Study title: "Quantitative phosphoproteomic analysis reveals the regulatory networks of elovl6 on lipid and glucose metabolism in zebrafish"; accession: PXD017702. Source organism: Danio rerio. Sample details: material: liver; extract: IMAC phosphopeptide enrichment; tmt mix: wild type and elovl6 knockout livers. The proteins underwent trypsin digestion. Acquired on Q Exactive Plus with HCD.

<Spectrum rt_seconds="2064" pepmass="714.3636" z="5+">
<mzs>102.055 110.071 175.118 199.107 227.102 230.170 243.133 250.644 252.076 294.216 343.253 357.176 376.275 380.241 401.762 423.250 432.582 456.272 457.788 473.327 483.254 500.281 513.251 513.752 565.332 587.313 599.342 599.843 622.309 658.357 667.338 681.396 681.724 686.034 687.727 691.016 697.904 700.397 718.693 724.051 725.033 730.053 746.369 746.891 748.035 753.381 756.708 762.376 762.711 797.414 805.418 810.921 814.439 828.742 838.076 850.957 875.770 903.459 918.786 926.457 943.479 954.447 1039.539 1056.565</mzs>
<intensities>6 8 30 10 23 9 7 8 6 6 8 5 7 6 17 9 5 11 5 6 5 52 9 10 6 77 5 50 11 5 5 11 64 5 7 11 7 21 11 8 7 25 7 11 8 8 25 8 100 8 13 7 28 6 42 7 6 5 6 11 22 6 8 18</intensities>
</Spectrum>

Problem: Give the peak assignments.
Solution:
- 102.06: Imm-E
- 110.07: Imm-H
- 175.12: y1+
- 199.11: int. TP
- 227.10: int. PE
- 230.17: whole tag
- 243.13: int. EL
- 250.64: y4++
- 294.22: b1++
- 357.18: int. LEN
- 457.79: b4++
- 483.25: y4-NH3+
- 500.28: y4+
- 565.33: b7++
- 587.31: y5+
- 599.84: b8-H3PO4++
- 667.34: b15+++
- 691.02: b16+++
- 697.90: b10-H3PO4++
- 700.40: y6+
- 746.89: b10++
- 762.71: b18+++
- 797.41: y7-NH3+
- 810.92: b11++
- 814.44: y7+
- 838.08: b20+++
- 875.77: b21+++
- 903.46: b13++
- 918.79: b22+++
- 926.46: y8-NH3+
- 943.48: y8+
- 1039.54: y9-NH3+
- 1056.57: y9+

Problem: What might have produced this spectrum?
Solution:
1. (tmt)-K(tmt)TPEGSAS(ph)PVQGQHGATNPELENLSPLDR, high

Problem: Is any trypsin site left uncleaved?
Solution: Missed cleavage count: 1; located after K1.

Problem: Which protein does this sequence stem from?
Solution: Mitochondrial import receptor subunit TOM70 (tomm70a, Q6PBY6), residues 55 to 83.

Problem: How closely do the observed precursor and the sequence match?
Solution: The deviation from the calculated m/z of 714.3627 is +1.2 ppm.

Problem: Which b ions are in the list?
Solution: b1, b4, b7, b10, b11, b13, b15, b16, b18, b20, b21 and b22.